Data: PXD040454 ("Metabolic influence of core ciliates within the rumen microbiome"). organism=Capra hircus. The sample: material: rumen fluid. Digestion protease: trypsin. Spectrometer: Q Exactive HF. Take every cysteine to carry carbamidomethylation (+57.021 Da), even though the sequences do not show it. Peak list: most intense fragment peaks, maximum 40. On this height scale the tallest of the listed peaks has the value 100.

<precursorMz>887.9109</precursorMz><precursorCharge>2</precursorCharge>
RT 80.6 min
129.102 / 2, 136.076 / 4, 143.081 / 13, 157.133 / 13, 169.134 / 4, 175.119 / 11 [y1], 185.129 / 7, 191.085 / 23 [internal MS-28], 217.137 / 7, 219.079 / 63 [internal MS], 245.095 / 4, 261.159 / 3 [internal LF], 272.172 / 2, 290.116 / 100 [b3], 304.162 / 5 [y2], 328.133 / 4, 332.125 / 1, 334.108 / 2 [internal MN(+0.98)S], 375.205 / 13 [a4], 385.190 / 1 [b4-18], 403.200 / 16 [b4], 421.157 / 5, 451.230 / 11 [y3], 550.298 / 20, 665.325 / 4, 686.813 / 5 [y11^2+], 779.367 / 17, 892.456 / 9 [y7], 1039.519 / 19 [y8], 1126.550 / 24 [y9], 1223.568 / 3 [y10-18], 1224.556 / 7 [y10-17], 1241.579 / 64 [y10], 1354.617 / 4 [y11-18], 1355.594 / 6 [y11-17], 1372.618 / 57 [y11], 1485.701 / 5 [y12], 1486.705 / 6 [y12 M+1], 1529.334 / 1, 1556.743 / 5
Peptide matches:
  AMSIMN(+0.98)SFVNDLFER, probability 0.99
PTMs: deamidation on N6
Monoisotopic mass: 1773.8066 Da
Error: +0.4 ppm
Intensity explained: 80%
Backbone bonds with an ion: 9 of 14
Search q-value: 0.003
Source protein: Histone H2B (H2BK1, A0A452EEQ3)
Residues: 55-69
Precursor neutral mass: 1773.807 Da
Order taken from the database: A1-S3, V9-L12